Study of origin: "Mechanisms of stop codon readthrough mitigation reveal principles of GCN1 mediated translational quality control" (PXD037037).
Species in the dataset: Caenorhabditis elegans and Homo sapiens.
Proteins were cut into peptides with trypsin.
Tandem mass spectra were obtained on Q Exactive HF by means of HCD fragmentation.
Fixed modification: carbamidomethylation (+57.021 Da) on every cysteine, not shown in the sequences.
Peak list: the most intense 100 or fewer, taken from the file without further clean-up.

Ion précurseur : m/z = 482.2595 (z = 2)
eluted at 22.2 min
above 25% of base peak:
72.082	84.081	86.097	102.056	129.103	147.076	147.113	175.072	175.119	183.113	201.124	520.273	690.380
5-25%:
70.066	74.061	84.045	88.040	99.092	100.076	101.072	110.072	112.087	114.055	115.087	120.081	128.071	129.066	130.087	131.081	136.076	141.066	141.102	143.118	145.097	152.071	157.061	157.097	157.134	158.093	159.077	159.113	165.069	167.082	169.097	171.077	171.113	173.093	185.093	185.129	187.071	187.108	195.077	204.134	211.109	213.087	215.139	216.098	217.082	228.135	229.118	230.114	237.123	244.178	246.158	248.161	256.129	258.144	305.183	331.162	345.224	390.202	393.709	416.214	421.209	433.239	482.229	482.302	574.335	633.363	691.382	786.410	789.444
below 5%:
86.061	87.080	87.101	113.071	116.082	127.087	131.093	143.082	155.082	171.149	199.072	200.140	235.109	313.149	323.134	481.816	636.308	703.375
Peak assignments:
147.113 → y(1) +K
248.161 → y(2) +T
305.183 → y(3) +G
433.239 → y(4) +Q
520.273 → y(5) +S
633.363 → y(6) +I
690.380 → y(7) +G
789.444 → y(8) +V
175.072 → b(2) +SS
331.162 → b(4) +VG
129.103 → y(1)-H2O
130.087 → y(1)-NH3
416.214 → y(4)-NH3
157.061 → b(2)-H2O
256.129 → b(3)-H2O
313.149 → b(4)-H2O
147.076 → a(2)
258.144 → int GIS
72.082 → V immonium
74.061 → T immonium
84.045 → Q-NH3 immonium
84.081 → K-NH3 immonium
86.097 → L/I immonium
101.072 → Q immonium
87.101 → L/I immonium 13C
691.382 → y(7) 13C
Candidate: SSVGISQGTK (confidence 0.99)
Mods: none
Chemical formula: C39H70N12O16
Protein match: Large ribosomal subunit protein uL3m (mrps-18C, P49404)
Taxon: Caenorhabditis elegans
Order not fixed by the main ion series: none